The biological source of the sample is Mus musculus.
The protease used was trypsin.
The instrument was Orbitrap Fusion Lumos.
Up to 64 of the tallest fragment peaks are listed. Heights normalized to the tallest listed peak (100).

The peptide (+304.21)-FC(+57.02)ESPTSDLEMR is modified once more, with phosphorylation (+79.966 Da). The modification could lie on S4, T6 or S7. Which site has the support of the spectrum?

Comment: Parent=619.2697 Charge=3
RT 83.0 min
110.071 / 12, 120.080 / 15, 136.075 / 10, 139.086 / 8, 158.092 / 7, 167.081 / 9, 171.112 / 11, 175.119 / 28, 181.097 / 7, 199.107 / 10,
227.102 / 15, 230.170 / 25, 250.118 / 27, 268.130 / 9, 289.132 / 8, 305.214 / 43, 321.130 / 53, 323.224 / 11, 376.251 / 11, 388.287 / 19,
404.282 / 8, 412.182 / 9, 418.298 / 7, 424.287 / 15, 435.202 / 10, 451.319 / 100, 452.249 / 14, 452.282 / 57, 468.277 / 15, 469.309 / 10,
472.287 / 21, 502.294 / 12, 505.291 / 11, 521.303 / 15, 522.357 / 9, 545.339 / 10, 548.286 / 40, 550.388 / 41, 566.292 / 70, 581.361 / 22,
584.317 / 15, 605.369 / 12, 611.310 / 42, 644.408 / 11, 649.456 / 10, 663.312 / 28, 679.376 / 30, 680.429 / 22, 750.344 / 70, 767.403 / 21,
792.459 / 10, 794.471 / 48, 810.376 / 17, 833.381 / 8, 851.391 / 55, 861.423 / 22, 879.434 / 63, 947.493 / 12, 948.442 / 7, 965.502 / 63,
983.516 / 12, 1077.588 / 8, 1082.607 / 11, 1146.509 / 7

ion(s): y7 at 851.391 and y8 at 948.442 | fits: S4 | does not fit: T6. Ion evidence (y6 at 750.344, y7 at 851.391 and y8 at 948.442) fits S4, not S7. The modified residue is S4: (+304.21)-FC(+57.02)ES(+79.97)PTSDLEMR.

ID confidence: 0.99
Ion assignments:
| m/z | ion |
|---|---|
| 120.08 | imm(F) |
| 158.09 | y1-17 |
| 175.12 | y1 |
| 289.13 | y2-17 |
| 305.21 | whole tag |
| 424.29 | a1 |
| 435.20 | y3 |
| 452.28 | b1 |
| 548.29 | y4 |
| 584.32 | a2 |
| 663.31 | y5 |
| 750.34 | y6 |
| 810.38 | b4-98 |
| 833.38 | y7-18 |
| 851.39 | y7 |
| 948.44 | y8 |
| 1146.51 | y10-98 |